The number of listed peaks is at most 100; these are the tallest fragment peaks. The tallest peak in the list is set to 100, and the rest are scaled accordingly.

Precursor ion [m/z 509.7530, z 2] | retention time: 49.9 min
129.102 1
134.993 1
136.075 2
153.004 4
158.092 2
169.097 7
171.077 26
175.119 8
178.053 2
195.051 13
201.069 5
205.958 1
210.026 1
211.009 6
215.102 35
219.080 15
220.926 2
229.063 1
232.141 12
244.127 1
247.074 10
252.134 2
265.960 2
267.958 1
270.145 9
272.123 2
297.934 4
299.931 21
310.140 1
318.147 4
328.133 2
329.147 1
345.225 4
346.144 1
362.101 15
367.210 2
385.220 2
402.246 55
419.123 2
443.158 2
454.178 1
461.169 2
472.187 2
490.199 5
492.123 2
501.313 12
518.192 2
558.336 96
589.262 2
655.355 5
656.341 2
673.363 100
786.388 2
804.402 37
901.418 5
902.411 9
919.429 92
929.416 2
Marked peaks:
- y1 +R, 175.119
- y2 +G, 232.141
- y3 +I, 345.225
- y4 +G, 402.246
- y5 +V, 501.313
- y6 +G, 558.336
- y7 +D, 673.363
- y8 +M, 804.402
- y9 +N(+0.98), 919.429
- b2 +VN(+0.98), 215.102
- b3 +M, 346.144
- b4 +D, 461.169
- b5 +G, 518.192
- y1-NH3, 158.092
- y4-NH3, 385.220
- y7-H2O, 655.355
- y7-NH3, 656.341
- y8-H2O, 786.388
- y9-H2O, 901.418
- y9-NH3, 902.411
- b3-H2O, 328.133
- b4-H2O, 443.158
- a3, 318.147
- a5, 490.199
- internal-N(+0.98)M-CO, 219.080
- internal-N(+0.98)M, 247.074
- internal-DGV, 272.123
- internal-DGVG, 329.147
- internal-N(+0.98)MD, 362.101
- internal-N(+0.98)MDG, 419.123
Likeliest peptide: VN(+0.98)MDGVGIGR
Estimated confidence: very strong, 99%
Other contenders: none
Modified residues: deamidation on N2; Chemical formula: C41H71N13O15S; Monoisotopic mass: 1017.4913 Da; Backbone bonds with an ion: 9 of 9; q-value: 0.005

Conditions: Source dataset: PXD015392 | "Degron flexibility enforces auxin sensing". Species: Arabidopsis thaliana. Cleavage enzyme: trypsin. Recorded on Q Exactive Plus.